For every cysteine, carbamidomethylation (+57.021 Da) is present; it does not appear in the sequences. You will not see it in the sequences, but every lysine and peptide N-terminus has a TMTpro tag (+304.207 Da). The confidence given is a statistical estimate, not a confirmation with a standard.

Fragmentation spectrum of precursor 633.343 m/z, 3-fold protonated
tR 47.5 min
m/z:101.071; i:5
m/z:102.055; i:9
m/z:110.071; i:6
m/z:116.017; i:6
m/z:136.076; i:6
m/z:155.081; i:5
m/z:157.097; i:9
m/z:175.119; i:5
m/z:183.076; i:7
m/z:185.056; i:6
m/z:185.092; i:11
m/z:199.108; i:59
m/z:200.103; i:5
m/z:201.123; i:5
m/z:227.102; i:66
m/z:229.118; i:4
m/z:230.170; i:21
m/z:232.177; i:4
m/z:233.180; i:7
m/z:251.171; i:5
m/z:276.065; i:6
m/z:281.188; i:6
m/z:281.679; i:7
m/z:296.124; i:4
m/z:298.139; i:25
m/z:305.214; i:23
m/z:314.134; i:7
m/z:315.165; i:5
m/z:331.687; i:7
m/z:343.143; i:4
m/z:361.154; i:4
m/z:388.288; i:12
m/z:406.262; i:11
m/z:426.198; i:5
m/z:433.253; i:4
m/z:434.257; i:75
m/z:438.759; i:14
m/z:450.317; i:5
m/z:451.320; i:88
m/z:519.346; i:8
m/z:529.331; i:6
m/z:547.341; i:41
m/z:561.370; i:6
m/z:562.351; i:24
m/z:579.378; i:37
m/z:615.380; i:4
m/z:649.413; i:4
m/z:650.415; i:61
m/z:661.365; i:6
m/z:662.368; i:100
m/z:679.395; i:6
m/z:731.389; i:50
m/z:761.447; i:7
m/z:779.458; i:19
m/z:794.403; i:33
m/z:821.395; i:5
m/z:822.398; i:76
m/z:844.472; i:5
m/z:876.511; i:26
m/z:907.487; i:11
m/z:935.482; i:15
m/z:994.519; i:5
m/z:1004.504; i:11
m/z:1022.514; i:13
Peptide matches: {"EIDCLSPEAQK": 0.99}
Modified residues: only the fixed ones
Molecular formula: C69[13C]14H138N16[15N]4O27S
Calculated mass: 1897.0112 Da
Explained intensity: 83%
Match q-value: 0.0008
From protein: Leucine-rich repeat flightless-interacting protein 1 (LRRFIP1, Q32MZ4)
Residues: 11-21
Protein's organism: Homo sapiens
Precursor neutral mass: 1897.007 Da
Assignments: 101.07 = immonium Q | 102.06 = immonium E | 157.10 = SP-CO internal | 185.09 = SP internal | 199.11 = PE-CO internal | 200.10 = AQ internal | 201.12 = LS internal | 227.10 = PE internal | 229.12 = ID internal | 276.07 = DC internal | 281.68 = y2-NH3²⁺ | 296.12 = SPE-H2O internal | 298.14 = PEA internal | 305.21 = tag ion | 314.13 = SPE internal | 343.14 = CLS-H2O internal | 361.15 = CLS internal | 406.26 = a1 | 426.20 = PEAQ internal | 434.26 = b1 | 438.76 = y5²⁺ | 451.32 = y1 | 519.35 = a2 | 529.33 = b2-H2O | 547.34 = b2 | 561.37 = y2-H2O | 562.35 = y2-NH3 | 579.38 = y2 | 650.42 = y3 | 662.37 = b3 | 761.45 = y4-H2O | 779.46 = y4 | 794.40 = a4 | 822.40 = b4 | 876.51 = y5 | 907.49 = a5 | 935.48 = b5 | 994.52 = a6 | 1004.50 = b6-H2O | 1022.51 = b6

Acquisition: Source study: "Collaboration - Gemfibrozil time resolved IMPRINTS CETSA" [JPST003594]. The origin of the sample is Homo sapiens. Time-resolved IMPRINTS-CETSA (thermal shift proteomics) study of PC3 prostate cancer cells treated with 1 mM gemfibrozil, to find proteins whose thermal stability changes over time after treatment. DMSO control and four treatment times (30 min, 2 h, 6 h, 12 h) in three biological replicates were TMT16-multiplexed per heating temperature and fractionated before LC-MS. Conditions of this sample: strain: PC3; fraction: 5. Digestion of the proteins employed trypsin. Acquisition details: instrument Q Exactive, fragmentation HCD.